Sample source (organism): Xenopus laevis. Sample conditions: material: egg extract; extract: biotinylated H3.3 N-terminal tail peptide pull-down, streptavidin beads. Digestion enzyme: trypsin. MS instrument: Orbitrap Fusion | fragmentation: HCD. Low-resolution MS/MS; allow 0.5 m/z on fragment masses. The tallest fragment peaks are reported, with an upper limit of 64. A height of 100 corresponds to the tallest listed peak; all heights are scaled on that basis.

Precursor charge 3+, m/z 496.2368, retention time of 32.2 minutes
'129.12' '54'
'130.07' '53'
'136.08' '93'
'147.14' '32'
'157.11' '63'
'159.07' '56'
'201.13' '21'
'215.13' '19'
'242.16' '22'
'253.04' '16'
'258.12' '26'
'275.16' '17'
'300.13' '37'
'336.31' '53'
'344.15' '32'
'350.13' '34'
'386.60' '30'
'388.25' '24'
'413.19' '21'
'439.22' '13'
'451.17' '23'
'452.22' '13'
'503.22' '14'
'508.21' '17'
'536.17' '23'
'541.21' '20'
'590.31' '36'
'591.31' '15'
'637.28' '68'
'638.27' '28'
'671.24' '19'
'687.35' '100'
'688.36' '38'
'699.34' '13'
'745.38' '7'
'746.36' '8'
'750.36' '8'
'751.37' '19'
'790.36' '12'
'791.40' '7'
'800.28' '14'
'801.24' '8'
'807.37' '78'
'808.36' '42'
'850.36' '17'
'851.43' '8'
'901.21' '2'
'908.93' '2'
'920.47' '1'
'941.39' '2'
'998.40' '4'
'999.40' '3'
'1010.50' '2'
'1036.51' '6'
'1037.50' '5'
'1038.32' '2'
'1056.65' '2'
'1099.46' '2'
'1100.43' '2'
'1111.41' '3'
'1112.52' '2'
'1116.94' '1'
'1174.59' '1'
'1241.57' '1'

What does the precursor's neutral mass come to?
Taking the proton mass 1.00728 off the m/z and then multiplying by 3 gives 1485.689 Da.

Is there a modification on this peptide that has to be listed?
No modifications to list.

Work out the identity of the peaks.
y1 (147.14), y2 (275.16), y3 (388.25), y4 (503.22), y5 (590.31), y6 (687.35), y6++ (344.15), y7 (850.36), y8 (1036.51), b4 (451.17), b5 (637.28), b6 (800.28), b9 (1099.46), b11++ (671.24), y1-H2O (129.12), y2-NH3 (258.12), b9-H2O++ (541.21), Y immonium (136.08), W immonium (159.07), y5 M+1 (591.31), b5 M+1 (638.27), y6 M+1 (688.36), b6 M+1 (801.24), y7 M+1 (851.43), y8 M+1 (1037.50)

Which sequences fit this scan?
TPDHWYPSDLQK
Confidence in the match: 0.99

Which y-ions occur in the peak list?
y1, y2, y3, y4, y5, y6, y7 and y8.

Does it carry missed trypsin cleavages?
Missed sites: 0.

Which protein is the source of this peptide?
glutathione transferase (gstt1l.2.L, A0A974E1P9), residues 83 to 94; it is shared, with other genes numbering 2.